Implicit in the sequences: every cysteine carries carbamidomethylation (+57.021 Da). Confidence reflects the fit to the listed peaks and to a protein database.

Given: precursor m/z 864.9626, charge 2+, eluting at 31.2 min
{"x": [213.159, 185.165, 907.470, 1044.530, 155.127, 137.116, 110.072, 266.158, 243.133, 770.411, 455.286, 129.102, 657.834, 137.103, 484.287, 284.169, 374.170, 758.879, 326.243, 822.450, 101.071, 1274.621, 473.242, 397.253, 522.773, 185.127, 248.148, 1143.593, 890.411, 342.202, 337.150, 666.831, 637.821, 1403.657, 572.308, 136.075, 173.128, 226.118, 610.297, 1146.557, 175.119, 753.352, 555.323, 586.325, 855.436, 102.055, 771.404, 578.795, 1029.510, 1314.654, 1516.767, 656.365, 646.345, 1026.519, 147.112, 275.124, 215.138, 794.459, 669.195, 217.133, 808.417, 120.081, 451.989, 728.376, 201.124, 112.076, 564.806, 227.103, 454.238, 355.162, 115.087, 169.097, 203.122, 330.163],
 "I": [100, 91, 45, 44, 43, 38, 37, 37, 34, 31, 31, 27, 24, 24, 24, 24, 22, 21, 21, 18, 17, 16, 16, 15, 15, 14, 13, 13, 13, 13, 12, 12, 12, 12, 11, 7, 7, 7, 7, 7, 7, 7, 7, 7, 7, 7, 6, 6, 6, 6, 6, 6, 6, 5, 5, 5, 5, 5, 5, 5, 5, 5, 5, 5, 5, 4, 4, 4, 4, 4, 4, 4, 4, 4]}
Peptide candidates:
1. LVLEMVHHNTASLEK(+8) | firm, 99%
Mods: a heavy SILAC label on K15 | Chemical formula: C69[13C]6H125N19[15N]2O23S | Error: -0.8 ppm | Explained intensity: 76% | Bond coverage: 14 of 14 | From protein: Tyrosine-protein kinase BAZ1B (BAZ1B, Q9UIG0) | Protein positions: 87-101 | Taxon: Homo sapiens | Measured neutral mass: 1727.911 Da
What each peak is:
102.055: immonium E
110.072: immonium H
137.116: y1-18
155.127: y1
173.128: SL-28 internal
185.165: a2
201.124: SL internal
213.159: b2
215.138: LE-28 internal
243.133: LE internal
266.158: y2-18
275.124: HH internal
284.169: y2
326.243: b3
330.163: SLE internal
342.202: VLE internal
397.253: y3
454.238: y8(2+)
455.286: b4
473.242: VLEM internal
484.287: y4
522.773: y9(2+)
555.323: y5
572.308: y10(2+)
578.795: b10-18(2+)
586.325: b5
637.821: y11(2+)
656.365: y6
657.834: b12-18(2+)
666.831: b12(2+)
758.879: y13(2+)
770.411: y7
794.459: a7
808.417: y14(2+)
822.450: b7
907.470: y8
1026.519: y9-18
1044.530: y9
1143.593: y10
1274.621: y11
1314.654: b12-18
1516.767: y13

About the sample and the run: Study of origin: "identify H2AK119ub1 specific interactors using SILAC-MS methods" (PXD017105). Sampled organism(s): Homo sapiens. The sample: strain: HEK293T; material: nuclear extract pull-down; extract: mononucleosome pull-down, in-gel digest; bait: H2AK119ub1 mononucleosome and unmodified H2A mononucleosome mixed. The peptides result from digestion with trypsin. Fragmentation: HCD; instrument: Q Exactive.